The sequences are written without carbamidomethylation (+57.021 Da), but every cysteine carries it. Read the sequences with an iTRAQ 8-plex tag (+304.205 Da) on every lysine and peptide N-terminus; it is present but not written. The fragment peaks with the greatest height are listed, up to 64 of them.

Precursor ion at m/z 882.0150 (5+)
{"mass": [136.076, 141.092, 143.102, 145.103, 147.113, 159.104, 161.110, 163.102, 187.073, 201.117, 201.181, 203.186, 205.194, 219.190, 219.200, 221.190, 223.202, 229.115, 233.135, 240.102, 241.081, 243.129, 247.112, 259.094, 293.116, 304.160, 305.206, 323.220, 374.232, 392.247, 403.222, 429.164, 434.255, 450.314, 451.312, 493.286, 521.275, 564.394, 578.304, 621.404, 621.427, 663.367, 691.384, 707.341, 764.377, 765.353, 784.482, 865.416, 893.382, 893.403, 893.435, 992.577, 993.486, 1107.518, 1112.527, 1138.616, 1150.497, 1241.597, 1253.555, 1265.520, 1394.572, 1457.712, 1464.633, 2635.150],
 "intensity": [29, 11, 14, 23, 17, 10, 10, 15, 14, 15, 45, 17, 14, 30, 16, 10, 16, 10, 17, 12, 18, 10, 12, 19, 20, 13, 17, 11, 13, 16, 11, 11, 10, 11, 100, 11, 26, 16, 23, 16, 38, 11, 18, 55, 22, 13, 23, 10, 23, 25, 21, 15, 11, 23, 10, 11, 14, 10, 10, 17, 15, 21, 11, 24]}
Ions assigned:
ion	m/z
y1 +K	451.312
y2 +I	564.394
y3 +G	621.427
y4 +Y	784.482
y7 +EQP	1138.616
b1 +S	392.247
b2 +E	521.275
b3 +G	578.304
b4 +E	707.341
b5 +G	764.377
b6 +E	893.403
b8 +QE	1150.497
b9 +D	1265.520
b10 +E	1394.572
b14^2+	1107.518
b16^2+ +YE	1253.555
b17 +E	2635.150
y6-NH3	992.577
a2	493.286
a6	865.416
internal EV	229.115
internal EEK	691.384
imm(Y)	136.076
Rank 1: SEGEGEQEDEEEEKYEEYEVELEQPYGIK
Estimated probability: 0.99
Modifications: only the fixed ones
Chemical formula: C170[13C]21H289N42[15N]3O73
Matched intensity: 47%
Bond coverage: 17 of 28
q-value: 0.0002
Residues whose order the peaks leave open: Q7-E8, E11-K14, Y15-E16, Y18-L22, E23-P25

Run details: The sample material stems from Arachis hypogaea. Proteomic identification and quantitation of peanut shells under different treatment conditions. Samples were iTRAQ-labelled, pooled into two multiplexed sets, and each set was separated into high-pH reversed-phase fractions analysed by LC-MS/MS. Recorded for this sample: run type: fraction series; material: shell; extract: high-pH reversed-phase peptide fraction; itraq channels: mixed treatment conditions. The proteins had been digested by trypsin. MS/MS acquired on TripleTOF 5600.